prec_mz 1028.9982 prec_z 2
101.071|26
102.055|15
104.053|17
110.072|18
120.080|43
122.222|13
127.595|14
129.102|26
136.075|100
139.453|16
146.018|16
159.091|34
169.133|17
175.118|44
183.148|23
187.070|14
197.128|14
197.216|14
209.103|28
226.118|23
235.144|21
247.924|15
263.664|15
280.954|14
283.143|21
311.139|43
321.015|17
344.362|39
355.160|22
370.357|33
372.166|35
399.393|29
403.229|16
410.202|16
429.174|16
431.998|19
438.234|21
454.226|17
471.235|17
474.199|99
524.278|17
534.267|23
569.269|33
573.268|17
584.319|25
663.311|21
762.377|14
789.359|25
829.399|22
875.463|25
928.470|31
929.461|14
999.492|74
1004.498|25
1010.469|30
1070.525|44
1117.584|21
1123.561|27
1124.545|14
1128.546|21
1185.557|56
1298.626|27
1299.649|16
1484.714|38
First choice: YFYVWLDAPIGYMGSFK
Probability correct: 99%
Competing matches: none
Modified residues: none | Formula: C103H137N19O24S | Error: +0.7 ppm | Explained intensity: 43% | Source protein: Methionine--tRNA ligase (metG, Q8X7E7) | Precursor neutral mass: 2055.982 Da | Stretches of unproven order: Y1-F2, P9-I10, G11-Y12, G14-K17
Interpreted peaks: y4 (438.23), y5 (569.27), y7 (789.36), y9 (999.49), y10 (1070.53), y11 (1185.56), y12 (1298.63), y13 (1484.71), b2 (311.14), b3 (474.20), b4 (573.27), y1-H2O (129.10), a2 (283.14), int(DA) (187.07), imm M (104.05), imm F (120.08), imm Y (136.08), imm W (159.09)

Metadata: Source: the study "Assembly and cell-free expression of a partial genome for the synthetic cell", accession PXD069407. Conditions of this sample: material: cell-free expression reaction (PURE system); time: 16 h at 37 °C; extract: tryptic digest. Proteins were subjected to digestion with trypsin. MS used: Q Exactive.